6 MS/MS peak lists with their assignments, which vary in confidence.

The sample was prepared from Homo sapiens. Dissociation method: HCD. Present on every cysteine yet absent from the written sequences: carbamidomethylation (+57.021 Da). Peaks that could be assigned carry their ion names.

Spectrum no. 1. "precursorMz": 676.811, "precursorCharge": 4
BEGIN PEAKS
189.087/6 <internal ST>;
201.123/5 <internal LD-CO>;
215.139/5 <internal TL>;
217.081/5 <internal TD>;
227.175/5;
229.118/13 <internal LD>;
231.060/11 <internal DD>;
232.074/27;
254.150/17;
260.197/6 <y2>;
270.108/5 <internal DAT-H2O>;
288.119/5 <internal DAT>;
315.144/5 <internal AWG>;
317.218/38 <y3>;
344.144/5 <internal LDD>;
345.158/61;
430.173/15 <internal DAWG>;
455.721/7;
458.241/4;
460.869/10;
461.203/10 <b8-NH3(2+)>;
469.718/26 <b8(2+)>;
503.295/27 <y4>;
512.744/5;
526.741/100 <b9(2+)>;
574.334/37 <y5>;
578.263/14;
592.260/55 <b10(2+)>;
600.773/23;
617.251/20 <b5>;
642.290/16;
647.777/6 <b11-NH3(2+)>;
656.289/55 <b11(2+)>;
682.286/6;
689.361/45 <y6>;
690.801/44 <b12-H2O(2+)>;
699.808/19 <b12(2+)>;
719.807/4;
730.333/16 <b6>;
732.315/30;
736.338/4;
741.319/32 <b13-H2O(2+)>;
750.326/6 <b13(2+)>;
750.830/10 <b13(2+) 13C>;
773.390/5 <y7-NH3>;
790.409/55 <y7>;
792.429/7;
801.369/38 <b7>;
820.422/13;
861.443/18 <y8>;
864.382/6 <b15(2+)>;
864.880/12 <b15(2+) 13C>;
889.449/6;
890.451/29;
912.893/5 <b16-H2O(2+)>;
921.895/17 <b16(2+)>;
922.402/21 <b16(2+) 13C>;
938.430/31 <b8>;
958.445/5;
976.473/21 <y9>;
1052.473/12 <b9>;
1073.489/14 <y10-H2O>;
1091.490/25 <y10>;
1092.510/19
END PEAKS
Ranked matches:
#1 SDREEIAHNMQSTLDDATDAWGIK via the M+1 peak: fairly confident, 90%
Intensity explained: 74%
Cleavages seen: 18 of 23
Taxon: Homo sapiens
Stretches of unproven order: S1-E5, I23-K24

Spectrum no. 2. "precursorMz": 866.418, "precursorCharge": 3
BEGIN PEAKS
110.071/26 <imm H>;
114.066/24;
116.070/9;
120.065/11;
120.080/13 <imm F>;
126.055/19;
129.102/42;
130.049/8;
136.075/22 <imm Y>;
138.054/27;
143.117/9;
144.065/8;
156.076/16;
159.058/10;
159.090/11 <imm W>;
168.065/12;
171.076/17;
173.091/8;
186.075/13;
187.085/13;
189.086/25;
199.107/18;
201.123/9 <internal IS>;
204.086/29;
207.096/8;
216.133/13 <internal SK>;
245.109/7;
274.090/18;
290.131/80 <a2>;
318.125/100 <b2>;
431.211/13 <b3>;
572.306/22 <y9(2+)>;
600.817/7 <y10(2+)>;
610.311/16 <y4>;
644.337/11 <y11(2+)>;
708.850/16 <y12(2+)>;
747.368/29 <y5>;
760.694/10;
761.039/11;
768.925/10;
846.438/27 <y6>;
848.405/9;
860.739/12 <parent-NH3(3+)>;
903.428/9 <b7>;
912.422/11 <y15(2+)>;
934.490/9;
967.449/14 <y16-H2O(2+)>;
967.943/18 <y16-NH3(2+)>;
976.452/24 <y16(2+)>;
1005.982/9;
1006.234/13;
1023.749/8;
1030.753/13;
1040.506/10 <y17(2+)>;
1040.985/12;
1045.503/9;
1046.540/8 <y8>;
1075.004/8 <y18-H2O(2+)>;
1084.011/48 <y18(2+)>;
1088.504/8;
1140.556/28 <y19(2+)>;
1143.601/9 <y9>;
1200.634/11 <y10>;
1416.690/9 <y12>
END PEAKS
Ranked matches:
#1 MWISKQEYDESGPSIVHRKCF: confident, 99%
Intensity explained: 57%
Cleavages seen: 14 of 20
Stretches of unproven order: M1-W2, Y8-D9, S14-I15, R18-F21

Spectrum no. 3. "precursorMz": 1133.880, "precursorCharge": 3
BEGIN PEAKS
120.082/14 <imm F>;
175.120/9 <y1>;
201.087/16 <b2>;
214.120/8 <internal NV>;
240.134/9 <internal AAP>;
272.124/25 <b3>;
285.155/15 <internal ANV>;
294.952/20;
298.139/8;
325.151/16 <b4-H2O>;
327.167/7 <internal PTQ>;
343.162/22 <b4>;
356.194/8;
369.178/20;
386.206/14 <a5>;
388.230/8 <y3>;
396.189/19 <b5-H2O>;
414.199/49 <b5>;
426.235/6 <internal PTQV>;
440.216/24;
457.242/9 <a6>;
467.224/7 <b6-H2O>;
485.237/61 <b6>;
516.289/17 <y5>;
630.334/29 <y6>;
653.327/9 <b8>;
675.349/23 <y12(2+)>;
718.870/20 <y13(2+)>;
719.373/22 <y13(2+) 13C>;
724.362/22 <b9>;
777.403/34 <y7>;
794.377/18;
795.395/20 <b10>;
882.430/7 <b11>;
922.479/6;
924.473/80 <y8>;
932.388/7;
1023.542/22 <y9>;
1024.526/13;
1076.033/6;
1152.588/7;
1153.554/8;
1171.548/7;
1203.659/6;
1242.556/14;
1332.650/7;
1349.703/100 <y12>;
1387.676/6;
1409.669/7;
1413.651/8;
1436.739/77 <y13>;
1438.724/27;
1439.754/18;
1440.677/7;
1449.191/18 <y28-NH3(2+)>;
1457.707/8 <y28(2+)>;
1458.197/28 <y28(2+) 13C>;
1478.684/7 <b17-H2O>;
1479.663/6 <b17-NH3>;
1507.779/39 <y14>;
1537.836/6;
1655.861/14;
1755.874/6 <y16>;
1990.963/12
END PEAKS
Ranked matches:
#1 AEAAAAPAAASGPNQMSFTFASPTQVFFNGANVR via the M+1 peak: leaning, 75%
#2 AEAAAAPAAASGPN[Deamidated]QMSFTFASPTQVFFNGANVR: doubtful, 10%
Taxon: Homo sapiens

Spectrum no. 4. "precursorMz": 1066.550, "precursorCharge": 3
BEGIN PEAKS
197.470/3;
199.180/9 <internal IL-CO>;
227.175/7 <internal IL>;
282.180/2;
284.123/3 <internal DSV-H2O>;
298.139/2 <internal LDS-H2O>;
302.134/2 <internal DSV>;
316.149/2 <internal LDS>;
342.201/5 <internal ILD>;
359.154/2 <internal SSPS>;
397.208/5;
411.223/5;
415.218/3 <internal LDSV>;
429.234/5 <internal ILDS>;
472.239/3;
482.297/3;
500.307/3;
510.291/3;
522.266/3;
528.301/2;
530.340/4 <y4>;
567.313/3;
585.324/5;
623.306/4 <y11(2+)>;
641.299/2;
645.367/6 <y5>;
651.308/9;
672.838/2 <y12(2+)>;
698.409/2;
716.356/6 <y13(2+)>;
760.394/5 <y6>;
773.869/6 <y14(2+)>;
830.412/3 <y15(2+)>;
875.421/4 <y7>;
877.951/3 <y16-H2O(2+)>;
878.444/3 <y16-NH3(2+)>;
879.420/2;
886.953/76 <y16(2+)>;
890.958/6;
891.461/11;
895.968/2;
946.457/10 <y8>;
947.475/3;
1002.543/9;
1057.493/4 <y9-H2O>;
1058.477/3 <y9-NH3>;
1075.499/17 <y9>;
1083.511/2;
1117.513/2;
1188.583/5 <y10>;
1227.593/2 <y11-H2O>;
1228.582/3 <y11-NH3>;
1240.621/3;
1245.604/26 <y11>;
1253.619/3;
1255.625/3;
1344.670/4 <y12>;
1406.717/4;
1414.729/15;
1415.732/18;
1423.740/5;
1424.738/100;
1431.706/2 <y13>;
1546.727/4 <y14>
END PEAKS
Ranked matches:
#1 [Acetyl]-LGGNSSPSAKDIKKILDSVGIEADDDRLNK: fairly confident, 90%
Intensity explained: 50%
Cleavages seen: 13 of 29
Taxon: Homo sapiens
Stretches of unproven order: L1-K14, R27-K30

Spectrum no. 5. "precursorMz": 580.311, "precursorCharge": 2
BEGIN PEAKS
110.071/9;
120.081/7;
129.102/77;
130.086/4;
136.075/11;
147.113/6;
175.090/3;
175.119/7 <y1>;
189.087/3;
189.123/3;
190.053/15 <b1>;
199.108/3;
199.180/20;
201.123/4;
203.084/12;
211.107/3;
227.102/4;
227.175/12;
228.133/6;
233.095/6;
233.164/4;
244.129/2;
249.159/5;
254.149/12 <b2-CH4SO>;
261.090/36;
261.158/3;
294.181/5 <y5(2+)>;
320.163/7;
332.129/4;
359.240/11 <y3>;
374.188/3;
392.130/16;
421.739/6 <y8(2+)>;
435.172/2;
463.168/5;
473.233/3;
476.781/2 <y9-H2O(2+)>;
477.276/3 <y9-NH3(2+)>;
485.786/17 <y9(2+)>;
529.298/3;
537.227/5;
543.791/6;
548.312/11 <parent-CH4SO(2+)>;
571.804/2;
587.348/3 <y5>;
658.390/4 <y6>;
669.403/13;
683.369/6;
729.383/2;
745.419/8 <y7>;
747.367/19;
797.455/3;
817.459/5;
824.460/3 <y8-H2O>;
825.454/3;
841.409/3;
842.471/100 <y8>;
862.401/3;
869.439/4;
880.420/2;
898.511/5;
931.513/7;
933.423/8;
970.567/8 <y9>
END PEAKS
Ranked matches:
#1 [Acetyl]-M[Oxidation]KPSALDAIR: confident, 99%
Intensity explained: 36%
Cleavages seen: 7 of 9
Taxon: Homo sapiens
Stretches of unproven order: L6-D7, A8-I9

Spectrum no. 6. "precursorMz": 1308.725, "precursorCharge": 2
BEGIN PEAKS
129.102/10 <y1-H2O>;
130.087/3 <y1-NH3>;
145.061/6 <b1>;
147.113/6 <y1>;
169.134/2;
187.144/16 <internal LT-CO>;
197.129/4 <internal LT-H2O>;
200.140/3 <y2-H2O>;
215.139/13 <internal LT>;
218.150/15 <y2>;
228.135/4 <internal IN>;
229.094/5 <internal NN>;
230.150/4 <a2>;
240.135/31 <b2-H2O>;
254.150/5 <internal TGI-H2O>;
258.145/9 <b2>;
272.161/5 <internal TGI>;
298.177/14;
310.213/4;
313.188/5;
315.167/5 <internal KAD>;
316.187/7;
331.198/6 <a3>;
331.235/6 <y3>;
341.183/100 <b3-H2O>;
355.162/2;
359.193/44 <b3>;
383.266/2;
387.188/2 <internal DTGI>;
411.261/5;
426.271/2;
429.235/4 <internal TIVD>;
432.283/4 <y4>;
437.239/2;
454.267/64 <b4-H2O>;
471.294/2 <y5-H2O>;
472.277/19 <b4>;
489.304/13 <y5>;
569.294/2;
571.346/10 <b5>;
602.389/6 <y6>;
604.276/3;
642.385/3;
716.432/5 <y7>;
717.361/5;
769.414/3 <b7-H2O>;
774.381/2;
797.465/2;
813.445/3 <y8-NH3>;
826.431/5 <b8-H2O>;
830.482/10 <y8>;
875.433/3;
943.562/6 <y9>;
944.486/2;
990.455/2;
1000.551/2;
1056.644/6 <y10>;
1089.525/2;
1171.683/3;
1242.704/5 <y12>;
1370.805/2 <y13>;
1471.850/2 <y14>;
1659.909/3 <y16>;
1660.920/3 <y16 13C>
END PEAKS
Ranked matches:
#1 [Carbamyl]-TLTIVDTGIGMTKADLINNLGTIAK: tentative, 50%
#2 [Carbamyl]-TLTLVDTGIGMTKADLINNLGTIAK: tentative, 50%